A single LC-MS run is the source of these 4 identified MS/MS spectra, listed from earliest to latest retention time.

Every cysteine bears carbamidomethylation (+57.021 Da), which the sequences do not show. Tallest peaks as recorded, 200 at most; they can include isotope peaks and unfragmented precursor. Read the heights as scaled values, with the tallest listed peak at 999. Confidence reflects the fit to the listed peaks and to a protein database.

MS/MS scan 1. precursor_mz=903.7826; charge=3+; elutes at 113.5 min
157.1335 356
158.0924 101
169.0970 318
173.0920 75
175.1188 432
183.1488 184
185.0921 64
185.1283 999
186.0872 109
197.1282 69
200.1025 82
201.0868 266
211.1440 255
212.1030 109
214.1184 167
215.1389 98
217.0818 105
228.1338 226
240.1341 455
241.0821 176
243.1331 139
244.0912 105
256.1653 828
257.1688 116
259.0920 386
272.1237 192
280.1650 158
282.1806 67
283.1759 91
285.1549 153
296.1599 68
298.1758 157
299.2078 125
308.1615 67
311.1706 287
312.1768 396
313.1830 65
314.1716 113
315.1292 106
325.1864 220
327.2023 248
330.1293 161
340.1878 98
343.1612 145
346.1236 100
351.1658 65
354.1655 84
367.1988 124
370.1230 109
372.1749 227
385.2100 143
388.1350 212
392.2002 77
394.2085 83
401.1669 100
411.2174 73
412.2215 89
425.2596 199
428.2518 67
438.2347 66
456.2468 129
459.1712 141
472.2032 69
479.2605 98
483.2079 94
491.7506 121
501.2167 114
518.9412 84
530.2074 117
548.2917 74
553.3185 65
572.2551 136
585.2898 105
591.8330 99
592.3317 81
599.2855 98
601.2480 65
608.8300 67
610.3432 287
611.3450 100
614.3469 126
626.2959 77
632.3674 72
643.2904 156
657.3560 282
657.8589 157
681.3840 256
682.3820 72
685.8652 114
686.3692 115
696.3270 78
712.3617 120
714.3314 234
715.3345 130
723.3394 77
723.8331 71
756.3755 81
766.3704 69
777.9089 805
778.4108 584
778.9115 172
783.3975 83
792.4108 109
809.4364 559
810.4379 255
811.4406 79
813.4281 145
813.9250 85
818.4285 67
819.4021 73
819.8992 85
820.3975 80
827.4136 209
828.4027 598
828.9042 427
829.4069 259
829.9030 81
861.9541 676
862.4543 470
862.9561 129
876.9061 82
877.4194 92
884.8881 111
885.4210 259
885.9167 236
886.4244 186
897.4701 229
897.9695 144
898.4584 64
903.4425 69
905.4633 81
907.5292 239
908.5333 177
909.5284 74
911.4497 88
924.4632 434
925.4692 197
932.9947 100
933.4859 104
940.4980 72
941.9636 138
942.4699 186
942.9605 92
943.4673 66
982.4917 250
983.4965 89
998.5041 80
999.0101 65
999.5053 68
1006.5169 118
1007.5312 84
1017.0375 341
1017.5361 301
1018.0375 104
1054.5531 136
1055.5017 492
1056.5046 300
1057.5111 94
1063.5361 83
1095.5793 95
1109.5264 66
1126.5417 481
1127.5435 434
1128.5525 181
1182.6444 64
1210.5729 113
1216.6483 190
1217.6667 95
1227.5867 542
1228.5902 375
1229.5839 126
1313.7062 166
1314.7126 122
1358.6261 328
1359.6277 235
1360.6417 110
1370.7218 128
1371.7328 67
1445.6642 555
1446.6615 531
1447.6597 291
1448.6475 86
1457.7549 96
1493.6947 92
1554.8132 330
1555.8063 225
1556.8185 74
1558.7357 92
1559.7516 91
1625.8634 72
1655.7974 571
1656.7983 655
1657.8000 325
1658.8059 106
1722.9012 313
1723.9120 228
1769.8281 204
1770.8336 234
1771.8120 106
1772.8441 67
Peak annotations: 175.1188 = y1 +R, 312.1768 = y2 +H, 425.2596 = y3 +I, 553.3185 = y4 +Q, 610.3432 = y5 +G, 681.3840 = y6 +A, 809.4364 = y7 +Q, 924.4632 = y8 +D, 1055.5017 = y9 +M, 1126.5417 = y10 +A, 1227.5867 = y11 +T, 1358.6261 = y12 +M, 1445.6642 = y13 +S, 723.3394 = y13++, 1558.7357 = y14 +L, 1655.7974 = y15 +P, 828.4027 = y15++, 1769.8281 = y16 +N, 885.4210 = y16++, 941.9636 = y17++ +I, 998.5041 = y18++ +I, 185.1283 = b2 +LA, 256.1653 = b3 +A, 327.2023 = b4 +A, 456.2468 = b5 +E, 585.2898 = b6 +E, 714.3314 = b7 +E, 827.4136 = b8 +I, 940.4980 = b9 +I, 1054.5531 = b10 +N, 158.0924 = y1-NH3, 792.4108 = y7-NH3, 1109.5264 = y10-NH3, 1210.5729 = y11-NH3, 819.4021 = y15-H2O++, 819.8992 = y15-NH3++, 876.9061 = y16-NH3++, 438.2347 = b5-H2O, 696.3270 = b7-H2O, 157.1335 = a2, 299.2078 = a4, 428.2518 = a5, 173.0920 = TA internal, 183.1488 = PL-CO internal, 200.1025 = QA internal, 201.0868 = AE internal, 211.1440 = PL internal, 212.1030 = NP internal, 214.1184 = AAA internal, 215.1389 = EI-CO internal, 228.1338 = IN internal, 241.0821 = EE-H2O internal, 243.1331 = EI internal, 244.0912 = DQ internal, 259.0920 = EE internal, 272.1237 = AAE internal, 280.1650 = PLS-H2O internal, 298.1758 = PLS internal, 315.1292 = DQA internal, 325.1864 = INP internal, 330.1293 = AEE internal, 343.1612 = AAAE internal, 354.1655 = EEI-H2O internal, 370.1230 = EEE-H2O internal, 372.1749 = EEI internal, 388.1350 = EEE internal, 401.1669 = AAEE internal, 412.2215 = NPLS internal, 459.1712 = AEEE internal, 501.2167 = EEEI internal, 257.1688 = b3 iso1, 313.1830 = y2 iso1, 611.3450 = y5 iso1, 682.3820 = y6 iso1, 715.3345 = b7 iso1, 810.4379 = y7 iso1, 811.4406 = y7 iso2, 820.3975 = y15-NH3++ iso1, 828.9042 = y15++ iso1, 829.4069 = y15++ iso2, 829.9030 = y15++ iso3, 885.9167 = y16++ iso1, 886.4244 = y16++ iso2, 925.4692 = y8 iso1, 942.4699 = y17++ iso1, 999.0101 = y18++ iso1, 999.5053 = y18++ iso2, 1056.5046 = y9 iso1, 1057.5111 = y9 iso2, 1127.5435 = y10 iso1, 1128.5525 = y10 iso2, 1228.5902 = y11 iso1, 1229.5839 = y11 iso2, 1359.6277 = y12 iso1, 1360.6417 = y12 iso2, 1446.6615 = y13 iso1, 1447.6597 = y13 iso2, 1559.7516 = y14 iso1, 1656.7983 = y15 iso1, 1657.8000 = y15 iso2, 1658.8059 = y15 iso3, 1770.8336 = y16 iso1
Putative peptide: LAAAEEEIINPLSMTAMDQAGQIHR
Est. probability: 0.99
Alternatives: -
Matched intensity: 61%
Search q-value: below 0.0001
Observed mass: 2708.326 Da
Probable second peptide in the scan: NAVNEALAQALAASEEPAAAPAPSGPPLTSGEKESLR/4 at m/z 904.46, with 186.0872 = b2, 285.1549 = b3, 632.3674 = y5, 712.3617 = b7, 783.3975 = b8, 905.4633 = y8, 982.4917 = b10, 1006.5169 = y9, 1095.5793 = b11, 1216.6483 = y11, 1313.7062 = y12, 1370.7218 = y13, 1457.7549 = y14, 1554.8132 = y15, 1722.9012 = y17

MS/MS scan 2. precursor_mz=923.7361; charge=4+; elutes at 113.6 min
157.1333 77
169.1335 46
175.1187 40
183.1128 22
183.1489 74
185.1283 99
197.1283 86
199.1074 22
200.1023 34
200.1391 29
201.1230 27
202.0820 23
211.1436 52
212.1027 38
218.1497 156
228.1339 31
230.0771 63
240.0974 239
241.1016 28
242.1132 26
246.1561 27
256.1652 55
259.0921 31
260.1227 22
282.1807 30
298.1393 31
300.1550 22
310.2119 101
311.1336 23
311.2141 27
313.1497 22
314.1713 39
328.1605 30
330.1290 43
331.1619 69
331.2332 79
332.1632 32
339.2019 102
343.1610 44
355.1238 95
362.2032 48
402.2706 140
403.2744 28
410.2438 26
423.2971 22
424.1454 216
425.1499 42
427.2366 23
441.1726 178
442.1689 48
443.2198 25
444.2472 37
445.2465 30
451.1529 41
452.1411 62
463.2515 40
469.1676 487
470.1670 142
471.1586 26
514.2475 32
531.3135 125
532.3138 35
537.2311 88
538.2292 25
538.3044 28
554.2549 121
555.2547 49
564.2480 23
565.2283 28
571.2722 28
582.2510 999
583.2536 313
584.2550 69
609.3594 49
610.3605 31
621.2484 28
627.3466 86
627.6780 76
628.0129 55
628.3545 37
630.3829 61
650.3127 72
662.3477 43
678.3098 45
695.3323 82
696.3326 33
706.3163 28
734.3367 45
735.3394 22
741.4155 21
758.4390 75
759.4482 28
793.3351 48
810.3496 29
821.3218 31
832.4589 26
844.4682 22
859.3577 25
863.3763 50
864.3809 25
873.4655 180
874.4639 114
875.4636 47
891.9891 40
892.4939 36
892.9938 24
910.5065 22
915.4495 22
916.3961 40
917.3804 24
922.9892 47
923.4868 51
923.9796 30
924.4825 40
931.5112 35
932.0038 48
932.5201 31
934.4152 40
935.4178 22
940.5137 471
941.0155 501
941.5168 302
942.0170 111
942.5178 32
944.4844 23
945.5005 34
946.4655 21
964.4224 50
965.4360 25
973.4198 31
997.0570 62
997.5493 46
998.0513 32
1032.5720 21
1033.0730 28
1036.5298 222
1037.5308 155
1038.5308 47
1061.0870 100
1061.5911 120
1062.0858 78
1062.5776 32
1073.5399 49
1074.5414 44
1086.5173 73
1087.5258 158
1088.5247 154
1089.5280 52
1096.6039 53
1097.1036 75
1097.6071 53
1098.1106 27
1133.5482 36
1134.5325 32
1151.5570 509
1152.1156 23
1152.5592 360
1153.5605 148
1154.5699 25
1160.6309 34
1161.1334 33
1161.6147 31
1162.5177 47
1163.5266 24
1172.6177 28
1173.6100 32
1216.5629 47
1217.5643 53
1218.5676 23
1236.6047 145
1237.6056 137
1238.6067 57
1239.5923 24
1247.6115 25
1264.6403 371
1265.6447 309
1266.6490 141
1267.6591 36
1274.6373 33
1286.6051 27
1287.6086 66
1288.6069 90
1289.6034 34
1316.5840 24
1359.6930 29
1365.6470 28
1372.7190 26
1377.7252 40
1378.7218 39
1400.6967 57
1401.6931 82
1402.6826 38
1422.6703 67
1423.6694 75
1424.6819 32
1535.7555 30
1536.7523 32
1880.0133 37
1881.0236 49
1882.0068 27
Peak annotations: 362.2032 = y4, 463.2515 = y5 +T, 662.3477 = y7 +AQ, 832.4589 = y9 +GI, 891.9891 = y18++, 1880.0133 = y19 +P, 940.5137 = y19++, 627.3466 = y19+++, 997.0570 = y20++ +I, 1032.5720 = y21++ +A, 1061.0870 = y22++ +G, 1096.6039 = y23++ +A, 1160.6309 = y24++ +Q, 185.1283 = b2 +AI, 314.1713 = b3 +E, 514.2475 = b5 +EA, 571.2722 = b6 +G, 734.3367 = b7 +Y, 863.3763 = b8 +E, 964.4224 = b9 +T, 1162.5177 = b11 +PT, 931.5112 = y19-H2O++, 932.0038 = y19-NH3++, 1152.1156 = y24-NH3++, 157.1333 = a2, 1134.5325 = a11, 627.6780 = y19+++ iso1, 628.0129 = y19+++ iso2, 735.3394 = b7 iso1, 864.3809 = b8 iso1, 892.4939 = y18++ iso1, 892.9938 = y18++ iso2, 941.0155 = y19++ iso1, 941.5168 = y19++ iso2, 942.0170 = y19++ iso3, 1033.0730 = y21++ iso1, 1061.5911 = y22++ iso1, 1062.0858 = y22++ iso2, 1097.1036 = y23++ iso1, 1097.6071 = y23++ iso2, 1098.1106 = y23++ iso3, 1161.1334 = y24++ iso1, 1163.5266 = b11 iso1, 1881.0236 = y19 iso1
Putative peptide: AIEEAGYETPTPIQAGAIPPALEGRDVLGIAQTGTGK
Est. probability: 0.90
Alternatives: -
Matched intensity: 22%
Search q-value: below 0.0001
Observed mass: 3690.915 Da

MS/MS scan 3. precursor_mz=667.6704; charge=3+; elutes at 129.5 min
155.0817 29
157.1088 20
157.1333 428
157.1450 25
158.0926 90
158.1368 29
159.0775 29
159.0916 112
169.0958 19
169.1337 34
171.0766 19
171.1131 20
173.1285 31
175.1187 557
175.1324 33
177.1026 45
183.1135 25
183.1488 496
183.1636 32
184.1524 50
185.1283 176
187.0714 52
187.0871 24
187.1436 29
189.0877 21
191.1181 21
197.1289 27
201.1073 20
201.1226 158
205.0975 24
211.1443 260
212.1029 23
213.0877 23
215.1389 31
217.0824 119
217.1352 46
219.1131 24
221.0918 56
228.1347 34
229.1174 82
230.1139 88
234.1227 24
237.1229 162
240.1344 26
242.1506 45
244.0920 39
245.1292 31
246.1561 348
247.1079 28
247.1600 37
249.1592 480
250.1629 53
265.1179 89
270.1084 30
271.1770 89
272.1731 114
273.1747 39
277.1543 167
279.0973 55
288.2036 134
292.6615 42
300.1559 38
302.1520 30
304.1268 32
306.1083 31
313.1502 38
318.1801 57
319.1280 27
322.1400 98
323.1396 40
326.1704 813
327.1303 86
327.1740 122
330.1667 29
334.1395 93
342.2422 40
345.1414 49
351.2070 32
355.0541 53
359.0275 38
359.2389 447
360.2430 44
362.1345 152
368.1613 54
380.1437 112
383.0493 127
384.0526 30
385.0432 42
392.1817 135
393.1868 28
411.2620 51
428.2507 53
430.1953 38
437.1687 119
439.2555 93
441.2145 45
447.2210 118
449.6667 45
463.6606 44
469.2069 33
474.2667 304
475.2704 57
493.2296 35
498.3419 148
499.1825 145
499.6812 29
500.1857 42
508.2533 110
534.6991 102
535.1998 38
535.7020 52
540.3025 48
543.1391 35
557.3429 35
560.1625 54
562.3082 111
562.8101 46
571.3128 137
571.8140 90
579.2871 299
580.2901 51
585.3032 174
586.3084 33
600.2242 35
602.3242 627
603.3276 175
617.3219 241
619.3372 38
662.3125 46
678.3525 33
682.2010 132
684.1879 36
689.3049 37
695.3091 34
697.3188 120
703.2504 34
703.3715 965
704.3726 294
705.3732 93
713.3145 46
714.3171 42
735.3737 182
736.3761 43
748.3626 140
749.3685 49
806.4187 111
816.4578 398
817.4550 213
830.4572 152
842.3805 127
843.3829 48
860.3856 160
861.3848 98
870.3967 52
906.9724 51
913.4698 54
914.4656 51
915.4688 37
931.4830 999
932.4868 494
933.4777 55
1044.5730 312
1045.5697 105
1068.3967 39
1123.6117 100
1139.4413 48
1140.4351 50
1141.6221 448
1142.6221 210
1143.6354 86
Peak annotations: 175.1187 = y1 +R, 288.2036 = y2 +L, 359.2389 = y3 +A, 474.2667 = y4 +D, 602.3242 = y5 +Q, 703.3715 = y6 +T, 816.4578 = y7 +L, 931.4830 = y8 +D, 1044.5730 = y9 +L, 1141.6221 = y10 +P, 571.3128 = y10++, 277.1543 = b2 +LY, 392.1817 = b3 +D, 493.2296 = b4 +T, 713.3145 = b6 +YG, 860.3856 = b7 +F, 157.1088 = y1-H2O, 158.0926 = y1-NH3, 271.1770 = y2-NH3, 585.3032 = y5-NH3, 292.6615 = y5-H2O++, 913.4698 = y8-H2O, 1123.6117 = y10-H2O, 562.3082 = y10-H2O++, 695.3091 = b6-H2O, 249.1592 = a2, 157.1333 = AL-CO internal, 159.0775 = DA-CO internal, 177.1026 = GF-CO internal, 183.1488 = PL-CO internal, 185.1283 = AL internal, 187.0714 = DA internal, 187.1436 = LT-CO internal, 189.0877 = DT-CO internal, 197.1289 = LT-H2O internal, 201.1226 = LD-CO internal, 205.0975 = GF internal, 211.1443 = PL internal, 212.1029 = TQ-H2O internal, 215.1389 = LT internal, 217.0824 = DT internal, 217.1352 = FP-CO internal, 221.0918 = YG internal, 229.1174 = LD internal, 230.1139 = TQ internal, 237.1229 = TY-CO internal, 244.0920 = QD internal, 245.1292 = FP internal, 247.1079 = TY-H2O internal, 265.1179 = TY internal, 279.0973 = YD internal, 300.1559 = DAL internal, 302.1520 = GFP internal, 304.1268 = TYG-H2O internal, 322.1400 = TYG internal, 326.1704 = PLD internal, 327.1303 = TQD-H2O internal, 330.1667 = DLT internal, 345.1414 = TQD internal, 362.1345 = YDT-H2O internal, 368.1613 = YGF internal, 380.1437 = YDT internal, 437.1687 = DTYG internal, 439.2555 = PLDL internal, 469.2069 = TYGF internal, 540.3025 = PLDLT internal, 158.1368 = AL-CO internal iso1, 184.1524 = PL-CO internal iso1, 250.1629 = a2 iso1, 327.1740 = PLD internal iso1, 360.2430 = y3 iso1, 393.1868 = b3 iso1, 475.2704 = y4 iso1, 562.8101 = y10-H2O++ iso1, 571.8140 = y10++ iso1, 586.3084 = y5-NH3 iso1, 603.3276 = y5 iso1, 704.3726 = y6 iso1, 705.3732 = y6 iso2, 714.3171 = b6 iso1, 817.4550 = y7 iso1, 861.3848 = b7 iso1, 914.4656 = y8-H2O iso1, 915.4688 = y8-H2O iso2, 932.4868 = y8 iso1, 1045.5697 = y9 iso1, 1142.6221 = y10 iso1, 1143.6354 = y10 iso2
Putative peptide: LYDTYGFPLDLTQDALR
Est. probability: 0.99
Alternatives: -
Matched intensity: 73%
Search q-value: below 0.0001
Observed mass: 1999.989 Da

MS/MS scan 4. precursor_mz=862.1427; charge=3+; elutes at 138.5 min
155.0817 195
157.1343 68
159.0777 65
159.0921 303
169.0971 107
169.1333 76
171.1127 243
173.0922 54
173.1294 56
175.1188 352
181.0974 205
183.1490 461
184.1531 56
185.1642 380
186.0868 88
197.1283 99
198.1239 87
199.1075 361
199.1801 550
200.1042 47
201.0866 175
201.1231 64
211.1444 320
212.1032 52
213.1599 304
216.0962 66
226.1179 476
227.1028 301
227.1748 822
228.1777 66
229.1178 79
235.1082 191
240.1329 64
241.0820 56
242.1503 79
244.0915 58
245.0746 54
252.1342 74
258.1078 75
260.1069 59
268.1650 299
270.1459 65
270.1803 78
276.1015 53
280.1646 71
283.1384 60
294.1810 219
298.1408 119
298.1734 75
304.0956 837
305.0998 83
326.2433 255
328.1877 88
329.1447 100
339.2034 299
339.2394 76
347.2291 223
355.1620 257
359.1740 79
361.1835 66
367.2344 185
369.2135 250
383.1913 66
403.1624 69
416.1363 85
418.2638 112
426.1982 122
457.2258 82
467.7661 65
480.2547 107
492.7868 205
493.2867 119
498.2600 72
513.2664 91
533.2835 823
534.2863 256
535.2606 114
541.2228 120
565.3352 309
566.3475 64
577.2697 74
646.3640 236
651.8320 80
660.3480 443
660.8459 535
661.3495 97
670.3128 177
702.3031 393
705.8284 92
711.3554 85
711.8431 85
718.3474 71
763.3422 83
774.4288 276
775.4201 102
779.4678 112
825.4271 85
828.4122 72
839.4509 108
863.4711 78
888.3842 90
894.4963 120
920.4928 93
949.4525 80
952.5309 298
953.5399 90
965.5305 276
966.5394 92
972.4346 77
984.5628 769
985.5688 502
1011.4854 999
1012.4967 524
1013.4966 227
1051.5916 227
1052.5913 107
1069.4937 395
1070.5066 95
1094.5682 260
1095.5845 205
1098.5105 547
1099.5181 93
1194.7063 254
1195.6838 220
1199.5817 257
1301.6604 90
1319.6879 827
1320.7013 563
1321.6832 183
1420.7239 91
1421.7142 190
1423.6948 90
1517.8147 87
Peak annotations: 347.2291 = y3 +SIK, 418.2638 = y4 +A, 565.3352 = y5 +F, 779.4678 = y7 +TL, 894.4963 = y8 +D, 965.5305 = y9 +A, 1094.5682 = y10 +E, 1319.6879 = y12 +PQ, 660.3480 = y12++, 1420.7239 = y13 +T, 227.1748 = b2 +IL, 326.2433 = b3 +V, 952.5309 = b9, 1051.5916 = b10 +V, 201.1231 = y4-NH3++, 1301.6604 = y12-H2O, 651.8320 = y12-NH3++, 199.1801 = a2, 252.1342 = PTA-H2O internal, 270.1459 = PTA internal, 328.1877 = VLD internal, 329.1447 = QEA internal, 355.1620 = PQE internal, 369.2135 = PTAV internal, 426.1982 = PQEA internal, 457.2258 = VLDE internal, 541.2228 = PQEAD internal, 228.1777 = b2 iso1, 660.8459 = y12++ iso1, 661.3495 = y12++ iso2, 953.5399 = b9 iso1, 966.5394 = y9 iso1, 1052.5913 = b10 iso1, 1320.7013 = y12 iso1
Putative peptide: ILVLDEPTAVLTPQEADTLFASIK
Est. probability: 0.99
Alternatives: -
Matched intensity: 30%
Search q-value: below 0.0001
Observed mass: 2583.406 Da
Probable second peptide in the scan: DGMVPGIVFGGDNEPLPIQIPFNR/3 at m/z 861.44, with 175.1188 = y1, 304.0956 = b3, 403.1624 = b4, 533.2835 = y4, 646.3640 = y5, 774.4288 = y6, 984.5628 = y8, 1194.7063 = y10

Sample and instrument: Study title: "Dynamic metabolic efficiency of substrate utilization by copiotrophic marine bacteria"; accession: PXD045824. Species in the dataset: Alteromonas macleodii and Ruegeria pomeroyi DSS-3. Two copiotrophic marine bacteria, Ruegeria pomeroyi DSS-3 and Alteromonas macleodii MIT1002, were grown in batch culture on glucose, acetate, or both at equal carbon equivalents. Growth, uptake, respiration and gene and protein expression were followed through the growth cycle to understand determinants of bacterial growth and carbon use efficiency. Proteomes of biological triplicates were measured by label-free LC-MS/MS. Sample conditions: strain: DSS-3; material: cells; medium: acetate. Proteolysis: trypsin. Instrument of acquisition: Orbitrap Fusion.